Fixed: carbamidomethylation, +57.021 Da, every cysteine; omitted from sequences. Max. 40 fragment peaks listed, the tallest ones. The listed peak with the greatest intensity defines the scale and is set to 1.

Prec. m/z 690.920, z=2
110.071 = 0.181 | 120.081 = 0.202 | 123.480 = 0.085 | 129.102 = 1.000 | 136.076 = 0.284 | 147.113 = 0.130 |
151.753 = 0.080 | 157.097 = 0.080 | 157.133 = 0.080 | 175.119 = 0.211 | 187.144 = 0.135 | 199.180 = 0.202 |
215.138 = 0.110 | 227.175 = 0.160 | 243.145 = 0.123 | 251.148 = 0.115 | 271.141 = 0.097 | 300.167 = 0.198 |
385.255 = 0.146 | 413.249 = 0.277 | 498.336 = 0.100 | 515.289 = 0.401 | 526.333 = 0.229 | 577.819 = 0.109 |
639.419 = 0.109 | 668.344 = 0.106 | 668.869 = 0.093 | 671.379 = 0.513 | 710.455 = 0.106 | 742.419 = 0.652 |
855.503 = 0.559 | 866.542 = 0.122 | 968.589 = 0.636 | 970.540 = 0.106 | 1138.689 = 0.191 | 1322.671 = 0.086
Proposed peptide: GGKGILLAGVPGVSR [99%]
Calculated monoisotopic mass: 1379.8249 Da | Explained intensity: 75% | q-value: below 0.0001 | Protein match: Alanine dehydrogenase (BATR1942_13785, A0ABM5M0W5) | Residues: 152-166 | Organism: Bacillus atrophaeus | Observed mass: 1379.825 Da | Order not shown by the fragments: G1-K3, G9-V10, P11-S14
What each peak is: 129.10 internal GV-CO; 742.42 y8; 968.59 y10; 855.50 y9; 671.38 y7; 515.29 y5; 413.25 b5; 526.33 b6; 175.12 y1; 199.18 internal IL-CO; 300.17 b4; 1138.69 y12; 227.18 internal IL; 385.26 a5; 243.15 b3; 866.54 b10; 639.42 b7; 710.46 b8; 498.34 a6; 157.10 internal GV

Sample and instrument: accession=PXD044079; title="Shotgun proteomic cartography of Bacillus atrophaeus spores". The sample comes from Bacillus atrophaeus ATCC 9372. Conditions of this sample: strain: ATCC 9372; material: spores; extract: SDS-PAGE single band, trypsin digest. Digestion: trypsin. The instrument used was Q Exactive HF.